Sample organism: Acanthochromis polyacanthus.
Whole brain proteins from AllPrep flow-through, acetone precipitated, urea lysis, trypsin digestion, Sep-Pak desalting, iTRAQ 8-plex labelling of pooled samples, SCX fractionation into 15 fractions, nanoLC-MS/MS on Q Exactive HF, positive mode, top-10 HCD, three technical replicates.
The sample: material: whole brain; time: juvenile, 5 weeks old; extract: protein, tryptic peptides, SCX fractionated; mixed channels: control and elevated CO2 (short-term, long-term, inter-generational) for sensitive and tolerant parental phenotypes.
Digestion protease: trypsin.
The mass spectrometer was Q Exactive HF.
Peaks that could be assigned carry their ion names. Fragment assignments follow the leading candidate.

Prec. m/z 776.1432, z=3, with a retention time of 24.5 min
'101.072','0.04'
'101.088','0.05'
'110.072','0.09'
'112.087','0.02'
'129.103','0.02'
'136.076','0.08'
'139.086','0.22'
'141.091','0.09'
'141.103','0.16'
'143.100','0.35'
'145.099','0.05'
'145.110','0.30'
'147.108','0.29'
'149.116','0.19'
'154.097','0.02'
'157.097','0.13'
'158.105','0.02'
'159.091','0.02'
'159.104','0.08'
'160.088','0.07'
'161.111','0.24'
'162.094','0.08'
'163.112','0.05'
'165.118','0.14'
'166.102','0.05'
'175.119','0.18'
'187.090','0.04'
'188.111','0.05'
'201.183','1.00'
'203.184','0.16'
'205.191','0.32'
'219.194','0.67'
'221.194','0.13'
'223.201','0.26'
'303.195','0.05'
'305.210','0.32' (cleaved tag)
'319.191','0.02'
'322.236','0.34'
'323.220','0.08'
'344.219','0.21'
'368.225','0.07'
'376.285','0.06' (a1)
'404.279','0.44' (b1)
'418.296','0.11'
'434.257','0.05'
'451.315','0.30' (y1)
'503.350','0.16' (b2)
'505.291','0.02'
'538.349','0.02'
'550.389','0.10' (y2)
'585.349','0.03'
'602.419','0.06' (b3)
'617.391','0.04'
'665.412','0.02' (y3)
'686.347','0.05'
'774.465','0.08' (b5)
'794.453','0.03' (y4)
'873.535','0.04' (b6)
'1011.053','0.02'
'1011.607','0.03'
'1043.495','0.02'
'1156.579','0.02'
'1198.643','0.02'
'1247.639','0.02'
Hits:
#1 (+304.21)-VVVGDVLNK(+304.21)EDVK(+304.21) (very strong)
PTMs: an iTRAQ 8-plex tag on the N-terminus, an iTRAQ 8-plex tag on K9 and an iTRAQ 8-plex tag on K13; Molecular formula: C83[13C]21H180N25[15N]3O30; Precursor mass error: +1.8 ppm; Share of listed intensity explained: 19%; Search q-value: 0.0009; Precursor neutral mass: 2325.408 Da